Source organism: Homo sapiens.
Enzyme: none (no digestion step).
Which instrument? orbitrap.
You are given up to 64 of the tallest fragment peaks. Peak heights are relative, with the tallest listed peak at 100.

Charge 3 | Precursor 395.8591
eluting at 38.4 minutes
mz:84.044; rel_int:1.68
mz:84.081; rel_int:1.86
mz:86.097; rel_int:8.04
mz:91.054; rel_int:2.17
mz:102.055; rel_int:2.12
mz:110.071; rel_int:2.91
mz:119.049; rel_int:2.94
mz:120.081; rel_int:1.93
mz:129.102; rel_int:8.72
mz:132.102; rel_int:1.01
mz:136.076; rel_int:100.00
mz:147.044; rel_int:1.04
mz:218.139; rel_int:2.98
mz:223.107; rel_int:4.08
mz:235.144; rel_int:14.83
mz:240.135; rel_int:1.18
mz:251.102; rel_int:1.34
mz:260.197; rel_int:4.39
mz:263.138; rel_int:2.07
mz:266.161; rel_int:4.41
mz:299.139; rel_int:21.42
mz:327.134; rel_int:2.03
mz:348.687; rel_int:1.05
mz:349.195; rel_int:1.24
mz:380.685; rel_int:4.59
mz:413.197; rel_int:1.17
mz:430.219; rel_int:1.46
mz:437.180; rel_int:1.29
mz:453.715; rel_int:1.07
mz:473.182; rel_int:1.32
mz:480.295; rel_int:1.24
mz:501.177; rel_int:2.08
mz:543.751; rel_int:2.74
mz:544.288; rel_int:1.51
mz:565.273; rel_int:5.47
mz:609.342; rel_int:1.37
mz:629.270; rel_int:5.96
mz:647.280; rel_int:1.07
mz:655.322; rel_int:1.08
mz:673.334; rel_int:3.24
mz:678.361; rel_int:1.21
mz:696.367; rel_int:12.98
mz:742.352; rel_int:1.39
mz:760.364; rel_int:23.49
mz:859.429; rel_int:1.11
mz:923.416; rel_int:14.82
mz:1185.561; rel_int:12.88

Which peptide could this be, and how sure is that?
VYYSEM[+15.9949]HKI 99%

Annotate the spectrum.
immonium E-H2O (84.044), immonium K-NH3 (84.081), immonium L/I (86.097), immonium E (102.055), immonium H (110.071), y1 (132.102), immonium Y (136.076), YS-CO internal (223.107), a2 (235.144), YS internal (251.102), y2 (260.197), b2 (263.138), HK internal (266.161), YY-CO internal (299.139), YY internal (327.134), y6-CH4SO++ (348.687), y6++ (380.685), M[+15.9949]HK internal (413.197), y4-CH4SO (480.295), SEM[+15.9949]H internal (501.177), y8++ (543.751), y4 (544.288), y5-H2O (655.322), y5 (673.334), y6-CH4SO (696.367), y6-H2O (742.352), y6 (760.364), y7-CH4SO (859.429), prec (1185.561)

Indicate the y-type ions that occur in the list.
y1, y2, y4, y5, y6 and y8.

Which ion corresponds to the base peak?
m/z 136.076 is assigned as immonium Y, that is, the immonium ion of tyrosine.

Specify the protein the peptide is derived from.
Bridging integrator 3 (BIN3, Q9NQY0), residues 207 to 215.

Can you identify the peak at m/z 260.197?
m/z 260.197 is identified as y2, representing the last 2 residues (KI), charge 1+.